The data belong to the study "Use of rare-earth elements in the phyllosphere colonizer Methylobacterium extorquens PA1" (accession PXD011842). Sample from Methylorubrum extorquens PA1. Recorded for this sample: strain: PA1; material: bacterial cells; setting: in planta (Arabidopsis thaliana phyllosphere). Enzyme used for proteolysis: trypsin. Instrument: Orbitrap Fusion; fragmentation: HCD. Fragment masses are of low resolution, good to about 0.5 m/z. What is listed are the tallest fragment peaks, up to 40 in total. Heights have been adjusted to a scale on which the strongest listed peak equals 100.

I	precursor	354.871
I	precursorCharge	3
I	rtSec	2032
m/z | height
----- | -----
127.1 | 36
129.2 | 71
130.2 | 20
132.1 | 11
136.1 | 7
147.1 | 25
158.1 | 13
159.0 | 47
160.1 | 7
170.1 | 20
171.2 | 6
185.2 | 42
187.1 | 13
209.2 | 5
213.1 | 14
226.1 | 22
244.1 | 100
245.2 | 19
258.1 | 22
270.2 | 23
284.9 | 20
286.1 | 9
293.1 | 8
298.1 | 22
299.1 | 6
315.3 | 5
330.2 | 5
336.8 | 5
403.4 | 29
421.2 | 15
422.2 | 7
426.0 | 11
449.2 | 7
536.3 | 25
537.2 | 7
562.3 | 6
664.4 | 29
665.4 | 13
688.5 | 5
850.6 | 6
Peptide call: IVWKYEPK
Probability: 99%
Theoretical neutral mass: 1061.5910 Da
Matched intensity: 57%
Bonds covered: 6 of 7
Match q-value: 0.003
Precursor neutral mass: 1061.591 Da
Order not shown by the fragments: I1-V2
Annotated peaks:
y1 147.1
y2 244.1
y3++ 187.1
y4 536.3
y5 664.4
y6 850.6
y6++ 426.0
b2 213.1
y1-H2O 129.2
y2-H2O 226.1
b5-H2O++ 336.8
a2 185.2
imm. Y 136.1
imm. W 159.0
y4 M+1 537.2
y5 M+1 665.4